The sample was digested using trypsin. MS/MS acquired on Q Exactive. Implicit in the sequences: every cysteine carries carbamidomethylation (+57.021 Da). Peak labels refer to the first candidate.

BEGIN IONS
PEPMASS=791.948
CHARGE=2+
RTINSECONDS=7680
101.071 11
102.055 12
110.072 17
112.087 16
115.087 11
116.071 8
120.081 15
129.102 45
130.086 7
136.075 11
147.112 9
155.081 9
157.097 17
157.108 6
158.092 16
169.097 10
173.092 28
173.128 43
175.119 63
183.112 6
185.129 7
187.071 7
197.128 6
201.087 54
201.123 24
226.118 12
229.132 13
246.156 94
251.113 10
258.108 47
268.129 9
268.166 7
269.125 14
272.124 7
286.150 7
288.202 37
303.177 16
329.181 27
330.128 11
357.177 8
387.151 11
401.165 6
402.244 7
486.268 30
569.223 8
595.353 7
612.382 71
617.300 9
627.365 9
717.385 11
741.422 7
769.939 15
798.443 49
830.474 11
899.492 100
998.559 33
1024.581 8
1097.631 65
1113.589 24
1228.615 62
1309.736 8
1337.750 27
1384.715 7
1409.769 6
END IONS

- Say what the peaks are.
  175.119 -> y1; 246.156 -> y2; 717.385 -> y7; 830.474 -> y8; 1097.631 -> y11; 627.365 -> y12++; 741.422 -> y14++; 201.123 -> b2; 486.268 -> b4; 1024.581 -> b10; 1337.750 -> b13; 157.108 -> y1-H2O; 158.092 -> y1-NH3; 229.132 -> y2-NH3; 183.112 -> b2-H2O; 173.128 -> a2; 268.166 -> int PAV; 272.124 -> int AEA; 102.055 -> E immonium; 112.087 -> R-NH3 immonium

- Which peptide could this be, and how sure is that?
  TVERPAVISAIAEAR (confidence 0.99)
Apparently also in the isolation window: AEGVDDVTGEPLVQR/2 at m/z 792.90, with 201.087 -> b2; 258.108 -> b3; 303.177 -> y2; 357.177 -> b4; 402.244 -> y3; 612.382 -> y5; 798.443 -> y7; 899.492 -> y8; 998.559 -> y9; 1113.589 -> y10; 1228.615 -> y11